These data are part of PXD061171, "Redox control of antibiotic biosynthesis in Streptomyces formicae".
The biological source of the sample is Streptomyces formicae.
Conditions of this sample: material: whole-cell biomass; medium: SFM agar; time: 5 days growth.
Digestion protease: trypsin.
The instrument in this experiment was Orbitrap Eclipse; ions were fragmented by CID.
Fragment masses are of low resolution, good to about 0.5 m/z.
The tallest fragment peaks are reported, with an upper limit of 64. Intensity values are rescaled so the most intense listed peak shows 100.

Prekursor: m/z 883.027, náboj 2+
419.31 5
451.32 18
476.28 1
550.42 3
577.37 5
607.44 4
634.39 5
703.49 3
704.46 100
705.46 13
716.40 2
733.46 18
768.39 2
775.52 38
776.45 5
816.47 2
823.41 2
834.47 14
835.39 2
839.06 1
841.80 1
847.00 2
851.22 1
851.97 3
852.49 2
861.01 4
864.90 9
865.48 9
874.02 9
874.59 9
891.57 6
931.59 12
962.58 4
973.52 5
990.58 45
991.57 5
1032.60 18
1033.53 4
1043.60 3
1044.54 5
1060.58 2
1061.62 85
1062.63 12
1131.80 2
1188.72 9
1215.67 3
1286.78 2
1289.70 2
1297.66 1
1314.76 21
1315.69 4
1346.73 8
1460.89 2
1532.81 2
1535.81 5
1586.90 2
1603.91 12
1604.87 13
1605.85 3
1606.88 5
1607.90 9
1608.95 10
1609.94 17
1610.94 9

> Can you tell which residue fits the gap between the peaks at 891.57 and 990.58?
Gap: 99.01 | Match: valine (V) | Residue mass: 99.07

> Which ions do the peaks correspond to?
451.32 = y1, 550.42 = y2, 607.44 = y3, 704.46 = y4, 775.52 = y5, 874.59 = y6, 931.59 = y7, 1032.60 = y8, 1131.80 = y9, 1188.72 = y10, 1289.70 = y11, 1346.73 = y12, 419.31 = b1, 476.28 = b2, 577.37 = b3, 634.39 = b4, 733.46 = b5, 834.47 = b6, 891.57 = b7, 990.58 = b8, 1061.62 = b9, 1215.67 = b11, 1314.76 = b12, 716.40 = b5-17, 816.47 = b6-18, 973.52 = b8-17, 1043.60 = b9-18, 1044.54 = b9-17, 962.58 = a8, 1286.78 = a12, 874.02 = prec-18^2+, 776.45 = y5 isotope, 835.39 = b6 isotope, 991.57 = b8 isotope, 1033.53 = y8 isotope, 1062.63 = b9 isotope, 1315.69 = b12 isotope

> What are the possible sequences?
#1 [+304.2071]-NGTGVTGVAPGVK[+304.2071] (99%)

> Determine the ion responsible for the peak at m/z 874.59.
The signal at m/z 874.59 is annotated y6: the last 6 residues (VAPGVK), charge 1+.